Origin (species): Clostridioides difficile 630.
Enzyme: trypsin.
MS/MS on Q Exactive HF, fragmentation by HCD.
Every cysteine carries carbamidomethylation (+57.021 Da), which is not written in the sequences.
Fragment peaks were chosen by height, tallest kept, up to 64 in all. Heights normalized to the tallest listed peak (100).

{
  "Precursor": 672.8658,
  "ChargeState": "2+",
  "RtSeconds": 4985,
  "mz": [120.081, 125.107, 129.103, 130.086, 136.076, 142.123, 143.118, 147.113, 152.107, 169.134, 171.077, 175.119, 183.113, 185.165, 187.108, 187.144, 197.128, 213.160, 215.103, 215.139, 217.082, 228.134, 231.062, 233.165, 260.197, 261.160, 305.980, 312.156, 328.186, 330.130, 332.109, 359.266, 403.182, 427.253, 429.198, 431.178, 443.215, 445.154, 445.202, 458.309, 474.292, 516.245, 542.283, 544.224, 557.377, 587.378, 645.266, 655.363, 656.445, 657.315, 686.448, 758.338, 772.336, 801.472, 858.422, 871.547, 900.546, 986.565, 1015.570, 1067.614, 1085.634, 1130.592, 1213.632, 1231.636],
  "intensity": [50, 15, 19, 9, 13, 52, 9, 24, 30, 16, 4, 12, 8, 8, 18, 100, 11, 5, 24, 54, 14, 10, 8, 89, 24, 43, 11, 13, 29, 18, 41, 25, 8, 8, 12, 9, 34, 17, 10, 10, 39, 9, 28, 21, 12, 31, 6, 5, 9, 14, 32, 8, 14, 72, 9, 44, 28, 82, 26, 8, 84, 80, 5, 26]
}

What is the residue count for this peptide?
It contains 12 residues.

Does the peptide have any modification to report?
Negative.

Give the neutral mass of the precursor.
1343.717 Da = 2 × (m/z − 1.00728).

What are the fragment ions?
147.113 y(1); 260.197 y(2); 359.266 y(3); 474.292 y(4); 587.378 y(5); 686.448 y(6); 801.472 y(7); 900.546 y(8); 1015.570 y(9); 1130.592 y(10); 1231.636 y(11); 215.139 b(2); 129.103 y(1)-H2O; 130.086 y(1)-NH3; 1213.632 y(11)-H2O; 197.128 b(2)-H2O; 312.156 b(3)-H2O; 187.144 a(2); 328.186 int(DVI); 330.130 int(DDV); 332.109 int(TDD); 427.253 int(VDVI); 429.198 int(DVDV); 431.178 int(TDDV); 443.215 int(DVID); 445.154 int(DDVD)

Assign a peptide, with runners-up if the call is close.
LTDDVDVIDVLK - almost certain

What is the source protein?
Spore coat protein, manganese catalase (cotD, Q181Y5), residues 149 to 160.

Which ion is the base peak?
The ion a(2) gives the peak at m/z 187.144; it corresponds to the first 2 residues (LT), charge 1+, minus CO.

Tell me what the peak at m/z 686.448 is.
m/z 686.448 represents y(6), namely the last 6 residues (VIDVLK), charge 1+.

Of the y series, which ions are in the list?
y1, y2, y3, y4, y5, y6, y7, y8, y9, y10 and y11.